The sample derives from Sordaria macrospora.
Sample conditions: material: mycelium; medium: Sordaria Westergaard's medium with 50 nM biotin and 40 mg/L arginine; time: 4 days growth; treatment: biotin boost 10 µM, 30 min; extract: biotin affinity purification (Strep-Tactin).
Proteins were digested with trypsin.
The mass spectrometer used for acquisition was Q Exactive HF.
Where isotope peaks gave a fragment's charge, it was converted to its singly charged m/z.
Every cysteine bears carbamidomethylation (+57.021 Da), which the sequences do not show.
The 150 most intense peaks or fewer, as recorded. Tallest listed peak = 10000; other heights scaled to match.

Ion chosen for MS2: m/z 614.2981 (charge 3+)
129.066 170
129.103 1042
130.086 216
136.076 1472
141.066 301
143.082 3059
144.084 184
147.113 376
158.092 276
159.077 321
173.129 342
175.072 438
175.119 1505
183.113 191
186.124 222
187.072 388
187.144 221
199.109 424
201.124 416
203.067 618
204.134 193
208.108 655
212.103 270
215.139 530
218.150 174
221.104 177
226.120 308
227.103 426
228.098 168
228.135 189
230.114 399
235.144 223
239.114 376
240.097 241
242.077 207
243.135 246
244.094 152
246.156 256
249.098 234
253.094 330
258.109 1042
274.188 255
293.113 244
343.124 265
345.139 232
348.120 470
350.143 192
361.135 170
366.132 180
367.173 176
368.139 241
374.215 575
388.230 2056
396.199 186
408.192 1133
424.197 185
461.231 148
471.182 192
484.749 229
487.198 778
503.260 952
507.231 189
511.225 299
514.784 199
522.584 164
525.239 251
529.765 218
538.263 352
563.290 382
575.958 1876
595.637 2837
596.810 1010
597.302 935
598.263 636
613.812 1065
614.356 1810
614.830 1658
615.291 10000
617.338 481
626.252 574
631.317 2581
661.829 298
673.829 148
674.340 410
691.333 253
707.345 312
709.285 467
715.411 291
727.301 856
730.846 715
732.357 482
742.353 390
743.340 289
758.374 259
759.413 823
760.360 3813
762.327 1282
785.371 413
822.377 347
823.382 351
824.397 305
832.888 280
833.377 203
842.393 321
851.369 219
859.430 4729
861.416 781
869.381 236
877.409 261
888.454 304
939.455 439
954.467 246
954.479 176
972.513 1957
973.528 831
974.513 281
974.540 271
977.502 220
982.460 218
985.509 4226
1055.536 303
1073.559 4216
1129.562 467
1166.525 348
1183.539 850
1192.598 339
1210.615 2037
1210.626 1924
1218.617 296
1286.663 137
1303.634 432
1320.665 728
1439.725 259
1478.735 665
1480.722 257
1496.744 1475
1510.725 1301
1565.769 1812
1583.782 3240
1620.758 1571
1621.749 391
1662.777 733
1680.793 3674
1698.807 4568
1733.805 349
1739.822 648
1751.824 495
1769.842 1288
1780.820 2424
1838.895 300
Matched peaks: y1 +R at 175.12, y2 +V at 274.19, y3 +N at 388.23, y4 +D at 503.26, y5 +Q at 631.32, y6 +E at 760.36, y7 +V at 859.43, y8 +I at 972.51, y9 +T at 1073.56, y10 +H at 1210.62, y12 +TQ at 1439.73, y13 +G at 1496.74, y14 +S at 1583.78, y15 +D at 1698.81, y16 +A at 1769.84, b2 +AA at 143.08, b3 +D at 258.11, b4 +S at 345.14, b9 at 869.38, b10 +I at 982.46, y1-NH3 at 158.09, y6-H2O at 742.35, y6-NH3 at 743.34, y10-H2O++ at 596.81, y10-NH3++ at 597.30, y11-H2O at 1320.67, y13-H2O at 1478.74, y14-H2O at 1565.77, y15-H2O at 1680.79, y16-H2O at 1751.82, b3-H2O at 240.10, b9-H2O at 851.37, a3 at 230.11, a10 at 954.47, internal GT-H2O at 141.07, internal GT at 159.08, internal DS-CO at 175.07, internal AD at 187.07, internal TI-CO at 187.14, internal DS at 203.07, internal TI at 215.14, internal HT-H2O at 221.10, internal HT at 239.11, internal QD at 244.09, internal DSGT at 361.14, internal TQH at 367.17, internal GTQH at 424.20, b2 M+1 at 144.08
Top candidate: AADSGTQHTIVEQDNVR (confidence 99%)
Modifications: none
Calculated monoisotopic mass: 1839.8711 Da
Precursor mass error: +0.7 ppm
Intensity explained: 46%
Backbone bonds with an ion: 15 of 16
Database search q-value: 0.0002
Source protein: Coatomer subunit delta (SMACR_01924, A0A8S8ZHH7)
Location: 39-55
Organism: Sordaria macrospora
Measured neutral mass: 1839.872 Da